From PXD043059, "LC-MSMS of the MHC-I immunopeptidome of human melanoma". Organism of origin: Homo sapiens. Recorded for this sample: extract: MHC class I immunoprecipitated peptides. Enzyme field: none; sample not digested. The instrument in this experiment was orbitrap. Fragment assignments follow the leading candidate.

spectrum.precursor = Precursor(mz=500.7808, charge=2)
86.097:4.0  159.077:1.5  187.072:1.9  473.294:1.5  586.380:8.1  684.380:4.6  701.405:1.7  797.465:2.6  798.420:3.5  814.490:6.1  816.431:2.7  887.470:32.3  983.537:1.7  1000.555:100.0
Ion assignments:
ion	m/z
y5+	586.380
y6+	701.405
y7+	814.490
b2+	187.072
b7+	798.420
y6-NH3+	684.380
y7-NH3+	797.465
a2+	159.077
precursor+	1000.555
immonium L/I	86.097
Sequence: GEIDRARAI, probability 0.99
Mods: none | Monoisotopic mass: 999.5461 Da | Bond coverage: 4 of 8 | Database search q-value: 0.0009 | Taxon: Homo sapiens | Precursor neutral mass: 999.547 Da